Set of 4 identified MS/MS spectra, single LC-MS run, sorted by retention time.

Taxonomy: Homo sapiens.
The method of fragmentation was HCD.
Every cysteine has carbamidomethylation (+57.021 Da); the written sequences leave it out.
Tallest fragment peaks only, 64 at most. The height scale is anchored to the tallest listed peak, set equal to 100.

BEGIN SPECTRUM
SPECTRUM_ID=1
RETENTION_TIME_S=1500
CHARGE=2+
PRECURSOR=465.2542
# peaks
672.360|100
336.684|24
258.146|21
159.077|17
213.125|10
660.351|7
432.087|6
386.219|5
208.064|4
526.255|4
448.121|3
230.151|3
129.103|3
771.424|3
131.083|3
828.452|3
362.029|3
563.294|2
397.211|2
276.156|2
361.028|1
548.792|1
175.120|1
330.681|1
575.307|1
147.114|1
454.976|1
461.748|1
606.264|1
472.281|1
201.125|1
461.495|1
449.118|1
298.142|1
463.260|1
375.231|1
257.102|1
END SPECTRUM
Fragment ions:
* 147.11 = y1
* 276.16 = y2
* 575.31 = y5
* 672.36 = y6
* 336.68 = y6(2+)
* 771.42 = y7
* 386.22 = y7(2+)
* 828.45 = y8
* 159.08 = b2
* 258.15 = b3
* 129.10 = y1-H2O
* 131.08 = a2
* 230.15 = a3
* 298.14 = internal PEA
* 397.21 = internal VPEA
* 526.26 = internal PEAVE
Call: TGVPEAVEK
Match confidence: 99%

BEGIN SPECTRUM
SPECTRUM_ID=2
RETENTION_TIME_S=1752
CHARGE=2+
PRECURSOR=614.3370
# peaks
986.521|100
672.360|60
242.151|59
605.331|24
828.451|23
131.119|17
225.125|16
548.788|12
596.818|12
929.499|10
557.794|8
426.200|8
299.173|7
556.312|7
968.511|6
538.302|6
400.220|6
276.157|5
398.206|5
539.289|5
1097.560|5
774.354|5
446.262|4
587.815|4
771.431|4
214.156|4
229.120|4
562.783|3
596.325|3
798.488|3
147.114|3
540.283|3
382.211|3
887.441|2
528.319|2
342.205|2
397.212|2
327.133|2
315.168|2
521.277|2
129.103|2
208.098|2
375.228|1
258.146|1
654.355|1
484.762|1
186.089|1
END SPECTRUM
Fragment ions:
* 147.11 = y1
* 276.16 = y2
* 375.23 = y3
* 446.26 = y4
* 672.36 = y6
* 771.43 = y7
* 828.45 = y8
* 929.50 = y9
* 986.52 = y10
* 557.79 = y11(2+)
* 242.15 = b2
* 299.17 = b3
* 400.22 = b4
* 556.31 = b6
* 129.10 = y1-H2O
* 258.15 = y2-H2O
* 654.36 = y6-H2O
* 968.51 = y10-H2O
* 484.76 = y10-H2O(2+)
* 1097.56 = y11-NH3
* 548.79 = y11-H2O(2+)
* 225.13 = b2-NH3
* 382.21 = b4-H2O
* 538.30 = b6-H2O
* 539.29 = b6-NH3
* 214.16 = a2
* 528.32 = a6
* 605.33 = prec-H2O(2+)
* 186.09 = internal QG
* 229.12 = internal VE
* 315.17 = internal GTGV
* 397.21 = internal VPEA
Call: LQGTGVPEAVEK
Match confidence: 99%

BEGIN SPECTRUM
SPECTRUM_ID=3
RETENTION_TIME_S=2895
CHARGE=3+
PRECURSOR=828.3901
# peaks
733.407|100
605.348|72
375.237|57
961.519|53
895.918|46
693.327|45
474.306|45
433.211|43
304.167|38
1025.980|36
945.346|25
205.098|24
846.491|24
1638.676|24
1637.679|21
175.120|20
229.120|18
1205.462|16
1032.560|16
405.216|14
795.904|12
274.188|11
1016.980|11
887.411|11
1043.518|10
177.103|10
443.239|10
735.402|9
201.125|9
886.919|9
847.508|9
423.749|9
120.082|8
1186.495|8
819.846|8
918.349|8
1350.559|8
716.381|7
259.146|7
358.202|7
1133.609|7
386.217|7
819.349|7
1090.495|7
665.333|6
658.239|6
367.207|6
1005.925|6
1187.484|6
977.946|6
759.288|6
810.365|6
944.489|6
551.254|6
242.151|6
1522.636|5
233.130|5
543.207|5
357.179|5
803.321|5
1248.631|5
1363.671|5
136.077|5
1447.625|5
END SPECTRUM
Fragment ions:
* 175.12 = y1
* 274.19 = y2
* 375.24 = y3
* 474.31 = y4
* 605.35 = y5
* 733.41 = y6
* 367.21 = y6(2+)
* 846.49 = y7
* 423.75 = y7(2+)
* 961.52 = y8
* 1032.56 = y9
* 1133.61 = y10
* 1248.63 = y11
* 1363.67 = y12
* 895.92 = y16(2+)
* 1025.98 = y18(2+)
* 1090.50 = y19(2+)
* 205.10 = b2
* 304.17 = b3
* 433.21 = b4
* 693.33 = b6
* 1350.56 = b12
* 1522.64 = b14
* 1637.68 = b15
* 716.38 = y6-NH3
* 358.20 = y6-H2O(2+)
* 944.49 = y8-NH3
* 886.92 = y16-H2O(2+)
* 1016.98 = y18-H2O(2+)
* 177.10 = a2
* 405.22 = a4
* 665.33 = a6
* 201.13 = internal VT
* 229.12 = internal VE
* 242.15 = internal IQ
* 357.18 = internal DIQ
* 543.21 = internal PDNTD
* 658.24 = internal PDNTDD
* 120.08 = imm F
* 136.08 = imm Y
* 1638.68 = b15 iso1
Call: GFVEPYPDNTDDTADIQMVTVR
Match confidence: 99%

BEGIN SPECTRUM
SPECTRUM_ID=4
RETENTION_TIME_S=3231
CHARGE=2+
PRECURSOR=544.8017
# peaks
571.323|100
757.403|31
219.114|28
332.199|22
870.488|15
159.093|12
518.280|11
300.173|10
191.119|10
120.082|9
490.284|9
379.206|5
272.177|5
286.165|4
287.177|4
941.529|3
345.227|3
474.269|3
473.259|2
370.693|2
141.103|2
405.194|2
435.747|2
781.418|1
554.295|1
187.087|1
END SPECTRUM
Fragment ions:
* 345.23 = y3
* 474.27 = y4
* 571.32 = y5
* 286.17 = y5(2+)
* 757.40 = y6
* 379.21 = y6(2+)
* 870.49 = y7
* 435.75 = y7(2+)
* 941.53 = y8
* 219.11 = b2
* 332.20 = b3
* 518.28 = b4
* 554.30 = y5-NH3
* 370.69 = y6-NH3(2+)
* 191.12 = a2
* 490.28 = a4
* 272.18 = internal LW-CO
* 300.17 = internal LW
* 120.08 = imm F
* 159.09 = imm W
Call: FALWPELGR
Match confidence: 99%